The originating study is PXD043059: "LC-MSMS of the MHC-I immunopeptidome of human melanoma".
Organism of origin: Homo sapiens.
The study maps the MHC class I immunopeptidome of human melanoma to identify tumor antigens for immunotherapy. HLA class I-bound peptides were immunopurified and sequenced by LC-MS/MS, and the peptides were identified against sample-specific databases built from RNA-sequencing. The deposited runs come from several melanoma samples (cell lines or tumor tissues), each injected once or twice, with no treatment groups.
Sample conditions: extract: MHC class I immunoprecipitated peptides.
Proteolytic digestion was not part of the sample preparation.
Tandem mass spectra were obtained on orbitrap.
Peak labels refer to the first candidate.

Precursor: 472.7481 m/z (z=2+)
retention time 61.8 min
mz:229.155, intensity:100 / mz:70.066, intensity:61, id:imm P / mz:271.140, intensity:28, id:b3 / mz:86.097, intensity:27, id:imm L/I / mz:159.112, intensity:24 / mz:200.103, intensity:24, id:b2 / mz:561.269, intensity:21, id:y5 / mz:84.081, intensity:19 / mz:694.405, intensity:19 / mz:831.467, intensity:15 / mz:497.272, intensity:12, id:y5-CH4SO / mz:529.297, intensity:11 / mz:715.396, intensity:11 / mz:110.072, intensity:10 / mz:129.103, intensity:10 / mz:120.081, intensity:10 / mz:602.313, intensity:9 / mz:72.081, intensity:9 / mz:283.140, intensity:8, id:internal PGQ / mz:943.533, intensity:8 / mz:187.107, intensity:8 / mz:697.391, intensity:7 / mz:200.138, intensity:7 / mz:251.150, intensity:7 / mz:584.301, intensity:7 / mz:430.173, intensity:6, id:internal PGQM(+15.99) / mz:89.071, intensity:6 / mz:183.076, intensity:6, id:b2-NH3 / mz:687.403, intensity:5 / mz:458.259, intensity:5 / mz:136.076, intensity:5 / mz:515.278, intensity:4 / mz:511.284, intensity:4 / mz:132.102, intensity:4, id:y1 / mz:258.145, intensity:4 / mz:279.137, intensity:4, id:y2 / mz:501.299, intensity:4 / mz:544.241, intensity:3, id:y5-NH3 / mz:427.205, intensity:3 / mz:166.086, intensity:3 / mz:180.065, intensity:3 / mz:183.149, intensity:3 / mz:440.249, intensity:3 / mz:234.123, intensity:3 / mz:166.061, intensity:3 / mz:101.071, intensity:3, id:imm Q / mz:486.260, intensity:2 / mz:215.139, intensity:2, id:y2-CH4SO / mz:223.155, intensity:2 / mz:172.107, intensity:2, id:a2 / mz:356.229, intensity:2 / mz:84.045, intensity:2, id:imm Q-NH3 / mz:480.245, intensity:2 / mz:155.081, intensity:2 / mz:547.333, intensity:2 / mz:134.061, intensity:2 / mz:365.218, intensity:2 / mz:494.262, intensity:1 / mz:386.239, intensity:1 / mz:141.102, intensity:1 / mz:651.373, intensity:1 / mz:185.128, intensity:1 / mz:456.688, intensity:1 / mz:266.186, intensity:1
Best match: AQALPGQM(+15.99)L (prob. 99%)
Modified residues: oxidation on M8; Chemical formula: C40H69N11O13S; Theoretical neutral mass: 943.4797 Da; Explained intensity: 36%; Backbone bonds with an ion: 5 of 8; From protein: Mediator of RNA polymerase II transcription subunit 15 (MED15, Q96RN5); Position in protein: 331-339; Residues the ladder does not order: A1-Q2, P5-Q7